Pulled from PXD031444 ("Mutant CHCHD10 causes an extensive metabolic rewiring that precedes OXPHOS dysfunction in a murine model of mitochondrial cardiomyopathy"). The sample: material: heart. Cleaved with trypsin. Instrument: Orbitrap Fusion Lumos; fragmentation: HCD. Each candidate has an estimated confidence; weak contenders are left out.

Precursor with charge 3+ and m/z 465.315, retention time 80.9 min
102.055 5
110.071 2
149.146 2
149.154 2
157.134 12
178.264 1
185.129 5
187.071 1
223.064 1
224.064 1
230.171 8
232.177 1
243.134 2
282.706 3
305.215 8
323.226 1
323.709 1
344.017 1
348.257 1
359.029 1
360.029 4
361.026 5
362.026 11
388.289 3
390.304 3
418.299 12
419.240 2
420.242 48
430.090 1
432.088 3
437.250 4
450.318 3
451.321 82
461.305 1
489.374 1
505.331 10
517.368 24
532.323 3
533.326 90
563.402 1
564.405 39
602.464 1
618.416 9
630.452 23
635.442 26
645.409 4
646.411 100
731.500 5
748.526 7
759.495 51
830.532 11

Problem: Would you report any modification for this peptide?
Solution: Yes. Modification entry: a TMTpro tag on the N-terminus and a TMTpro tag on K7.

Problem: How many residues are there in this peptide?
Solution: It has 7 residues.

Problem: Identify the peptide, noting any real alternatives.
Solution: (tmtpro)-DIILALK(tmtpro) [99%]

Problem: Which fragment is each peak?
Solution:
  451.321 y1 +K(tmtpro)
  564.405 y2 +L
  282.706 y2²⁺
  635.442 y3 +A
  748.526 y4 +L
  420.242 b1 +(tmtpro)-D
  533.326 b2 +I
  646.411 b3 +I
  759.495 b4 +L
  830.532 b5 +A
  731.500 y4-NH3
  505.331 a2
  618.416 a3
  157.134 internal LA-CO
  185.129 internal LA
  305.215 intact tag

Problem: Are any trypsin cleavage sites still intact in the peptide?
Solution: None present.

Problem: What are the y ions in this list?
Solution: y1, y2, y3 and y4.

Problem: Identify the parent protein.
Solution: Enoyl-CoA delta isomerase 2 (Eci2, Q9WUR2), residues 169 to 175.

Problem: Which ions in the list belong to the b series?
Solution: b1, b2, b3, b4 and b5.